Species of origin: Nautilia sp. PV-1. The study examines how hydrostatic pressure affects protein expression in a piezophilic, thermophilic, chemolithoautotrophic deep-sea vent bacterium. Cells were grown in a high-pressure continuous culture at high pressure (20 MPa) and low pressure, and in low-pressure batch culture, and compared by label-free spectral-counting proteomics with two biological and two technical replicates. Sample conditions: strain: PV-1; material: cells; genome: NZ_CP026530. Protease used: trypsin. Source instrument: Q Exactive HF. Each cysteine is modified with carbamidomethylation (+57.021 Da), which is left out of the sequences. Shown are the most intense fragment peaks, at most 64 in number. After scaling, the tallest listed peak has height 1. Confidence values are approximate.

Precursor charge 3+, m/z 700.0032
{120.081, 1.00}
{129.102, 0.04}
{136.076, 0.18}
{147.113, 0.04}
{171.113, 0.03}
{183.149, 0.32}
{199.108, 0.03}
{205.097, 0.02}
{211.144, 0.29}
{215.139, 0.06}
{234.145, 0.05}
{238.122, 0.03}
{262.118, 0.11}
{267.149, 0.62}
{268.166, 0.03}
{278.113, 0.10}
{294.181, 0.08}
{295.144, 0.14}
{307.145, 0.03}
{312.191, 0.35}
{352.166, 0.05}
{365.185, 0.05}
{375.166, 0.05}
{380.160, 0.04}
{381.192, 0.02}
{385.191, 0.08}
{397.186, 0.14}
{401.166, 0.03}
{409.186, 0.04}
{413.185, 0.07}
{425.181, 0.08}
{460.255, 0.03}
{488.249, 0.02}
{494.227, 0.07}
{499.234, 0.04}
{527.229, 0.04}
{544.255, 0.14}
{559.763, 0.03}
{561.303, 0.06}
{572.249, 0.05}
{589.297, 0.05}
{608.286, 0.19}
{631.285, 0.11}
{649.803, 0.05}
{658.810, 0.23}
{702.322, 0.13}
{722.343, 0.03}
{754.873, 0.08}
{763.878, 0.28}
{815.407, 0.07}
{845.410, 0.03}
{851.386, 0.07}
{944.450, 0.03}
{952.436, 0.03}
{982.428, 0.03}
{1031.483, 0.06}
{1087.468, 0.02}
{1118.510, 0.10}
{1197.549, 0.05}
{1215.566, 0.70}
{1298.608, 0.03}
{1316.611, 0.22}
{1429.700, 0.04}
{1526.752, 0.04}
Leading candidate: FFGGYPITPSSE[+14.0157]VAHEMSK, 0.45; another sequence or form, 0.55
Labelled peaks: {"147.113": "y1", "234.145": "y2", "365.185": "y3", "494.227": "y4", "631.285": "y5", "702.322": "y6", "944.450": "y8", "1031.483": "y9", "1118.510": "y10", "559.763": "y10++", "1215.566": "y11", "608.286": "y11++", "1316.611": "y12", "658.810": "y12++", "1429.700": "y13", "1526.752": "y14", "763.878": "y14++", "845.410": "y15++", "295.144": "b2", "352.166": "b3", "409.186": "b4", "572.249": "b5", "129.102": "y1-H2O", "307.145": "y5-H2O++", "1197.549": "y11-H2O", "1298.608": "y12-H2O", "649.803": "y12-H2O++", "754.873": "y14-H2O++", "267.149": "a2", "381.192": "a4", "544.255": "a5", "171.113": "internal VA", "183.149": "internal PI-CO", "199.108": "internal TP", "205.097": "internal FG", "211.144": "internal PI", "215.139": "internal IT", "262.118": "internal FGG", "278.113": "internal GGY", "294.181": "internal PIT-H2O", "312.191": "internal PIT", "375.166": "internal GGYP", "425.181": "internal FGGY", "120.081": "imm(F)", "136.076": "imm(Y)"}